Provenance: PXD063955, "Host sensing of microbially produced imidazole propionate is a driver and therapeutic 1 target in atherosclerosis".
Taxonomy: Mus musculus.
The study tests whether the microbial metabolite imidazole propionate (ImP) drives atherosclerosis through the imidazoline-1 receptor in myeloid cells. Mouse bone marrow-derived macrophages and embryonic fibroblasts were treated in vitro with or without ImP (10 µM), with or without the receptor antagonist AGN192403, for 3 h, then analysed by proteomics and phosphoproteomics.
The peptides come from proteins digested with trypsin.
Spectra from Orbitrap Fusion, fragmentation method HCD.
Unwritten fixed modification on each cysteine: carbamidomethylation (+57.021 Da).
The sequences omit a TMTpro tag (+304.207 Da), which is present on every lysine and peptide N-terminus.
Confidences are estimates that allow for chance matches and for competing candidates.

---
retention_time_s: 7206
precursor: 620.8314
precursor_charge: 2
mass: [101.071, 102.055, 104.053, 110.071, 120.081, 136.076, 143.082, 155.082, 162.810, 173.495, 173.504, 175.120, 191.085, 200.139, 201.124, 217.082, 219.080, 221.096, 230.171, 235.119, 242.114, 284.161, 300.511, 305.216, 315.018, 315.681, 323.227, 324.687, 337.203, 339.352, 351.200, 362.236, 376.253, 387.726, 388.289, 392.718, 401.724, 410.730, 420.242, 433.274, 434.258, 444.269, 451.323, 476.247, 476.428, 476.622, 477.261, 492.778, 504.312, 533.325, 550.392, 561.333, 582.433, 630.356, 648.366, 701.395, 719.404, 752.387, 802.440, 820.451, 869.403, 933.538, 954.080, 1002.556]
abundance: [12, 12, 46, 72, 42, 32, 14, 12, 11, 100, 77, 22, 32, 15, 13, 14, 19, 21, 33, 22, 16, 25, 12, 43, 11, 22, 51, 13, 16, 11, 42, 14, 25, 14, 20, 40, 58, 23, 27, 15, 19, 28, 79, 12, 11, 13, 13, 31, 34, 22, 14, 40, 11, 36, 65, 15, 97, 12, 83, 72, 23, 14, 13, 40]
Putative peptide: AGAGSATLSMA - 99%
Modified residues: only the fixed ones
Calculated monoisotopic mass: 1239.6454 Da
Bonds covered: 9 of 10
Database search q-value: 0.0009
Taxon: Mus musculus
Precursor neutral mass: 1239.648 Da
Termini: one end was not made by the enzyme
Stretches of unproven order: M10-A11
Assignments: y2 +MA (221.10); b1 +A (376.25); b2 +G (433.27); b3 +A (504.31); b4 +G (561.33); b5 +S (648.37); b6 +A (719.40); b7 +T (820.45); b8 +L (933.54); b5-H2O (630.36); b6-H2O (701.40); b7-H2O (802.44); b9-H2O (1002.56); imm(M) (104.05); whole tag (305.22)